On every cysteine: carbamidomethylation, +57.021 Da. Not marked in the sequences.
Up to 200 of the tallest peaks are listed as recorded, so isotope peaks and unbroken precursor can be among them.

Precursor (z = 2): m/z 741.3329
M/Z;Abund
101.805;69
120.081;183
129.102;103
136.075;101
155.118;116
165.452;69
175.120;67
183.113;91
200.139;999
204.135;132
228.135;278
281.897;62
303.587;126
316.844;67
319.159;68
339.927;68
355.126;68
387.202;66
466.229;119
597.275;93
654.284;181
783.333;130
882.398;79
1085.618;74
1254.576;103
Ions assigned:
- y2, 204.135
- y3, 319.159
- y4, 466.229
- y5, 597.275
- y6, 654.284
- y7, 783.333
- y8, 882.398
- b2, 228.135
- y1-H2O, 129.102
- a2, 200.139
- immonium F, 120.081
Top candidate: NIEENVEGMFDGK, probability 99%
PTMs: none | Chemical formula: C62H96N16O24S | Precursor mass error: +0.6 ppm | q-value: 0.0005 | From protein: Glucose-6-phosphate isomerase (H312_01337, A0A059F2N0) | Organism: Anncaliia algerae | Measured neutral mass: 1480.651 Da

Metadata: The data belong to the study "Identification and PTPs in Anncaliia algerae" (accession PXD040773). The sample originates from Anncaliia algerae. The study sought new polar tube proteins of the microsporidian Anncaliia algerae. Polar tubes were purified from germinated spores, and their proteins were extracted in three ways (total extract, SDS extract, and sequential SDS then DTT extract) and identified by LC-MS/MS. The sample: material: purified polar tubes from germinated spores; extract: sequential extract: 2.5% SDS, then 2.5% SDS with 100 mM DTT. Proteolytic enzyme: trypsin. MS/MS on Q Exactive HF, fragmentation by HCD.